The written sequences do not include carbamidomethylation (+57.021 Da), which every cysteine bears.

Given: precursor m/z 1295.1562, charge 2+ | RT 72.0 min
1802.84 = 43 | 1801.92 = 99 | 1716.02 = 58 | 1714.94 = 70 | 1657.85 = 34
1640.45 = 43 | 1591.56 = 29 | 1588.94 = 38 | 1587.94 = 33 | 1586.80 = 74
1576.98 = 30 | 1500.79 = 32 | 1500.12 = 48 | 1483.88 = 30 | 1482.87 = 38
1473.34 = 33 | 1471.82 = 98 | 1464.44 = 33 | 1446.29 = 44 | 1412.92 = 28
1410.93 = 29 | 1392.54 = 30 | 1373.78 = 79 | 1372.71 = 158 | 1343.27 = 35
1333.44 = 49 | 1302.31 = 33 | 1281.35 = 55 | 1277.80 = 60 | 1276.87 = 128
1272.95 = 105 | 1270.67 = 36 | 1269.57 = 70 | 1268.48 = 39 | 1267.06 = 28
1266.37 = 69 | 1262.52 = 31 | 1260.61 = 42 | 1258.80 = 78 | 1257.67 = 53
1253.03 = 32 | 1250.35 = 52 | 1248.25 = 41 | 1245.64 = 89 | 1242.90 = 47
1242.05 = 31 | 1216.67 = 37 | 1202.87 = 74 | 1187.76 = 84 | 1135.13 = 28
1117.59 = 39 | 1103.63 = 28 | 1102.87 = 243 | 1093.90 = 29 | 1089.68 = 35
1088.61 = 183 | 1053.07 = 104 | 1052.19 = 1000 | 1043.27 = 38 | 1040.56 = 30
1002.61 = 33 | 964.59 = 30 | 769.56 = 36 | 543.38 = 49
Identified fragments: 1052.19 (y21++), 1102.87 (y22++), 1088.61 (y10), 1372.71 (y13), 1801.92 (y18), 1471.82 (y14), 1187.76 (y11), 1586.80 (y15), 1714.94 (y17), 1716.02 (y17 iso1), 543.38 (y5), 1802.84 (y18 iso1), 1117.59 (b12), 1482.87 (b16-H2O), 1216.67 (b13), 769.56 (b8-H2O), 1657.85 (y16), 1002.61 (b11), 1587.94 (y15 iso1), 1500.79 (b16)
First choice: LASLTPGFSGADVANVCNEAALIAAR with an M+1 precursor
How sure: 0.90
Modified residues: only the fixed ones
Theoretical neutral mass: 2587.3064 Da
Intensity explained: 54%
Bonds covered: 11 of 25
Species: Mus musculus
Precursor neutral mass: 2588.298 Da (M+1 peak)

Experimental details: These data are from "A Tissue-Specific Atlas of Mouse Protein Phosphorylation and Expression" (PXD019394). The sample was sourced from Mus musculus. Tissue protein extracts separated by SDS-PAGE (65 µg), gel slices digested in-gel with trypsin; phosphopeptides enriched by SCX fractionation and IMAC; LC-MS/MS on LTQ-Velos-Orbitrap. Conditions of this sample: run type: fraction series; material: brain; extract: whole proteome, in-gel tryptic digest; fraction: 6. Digested with trypsin. The peptide ions were fragmented by CID. Fragment m/z values are accurate only to about 0.5.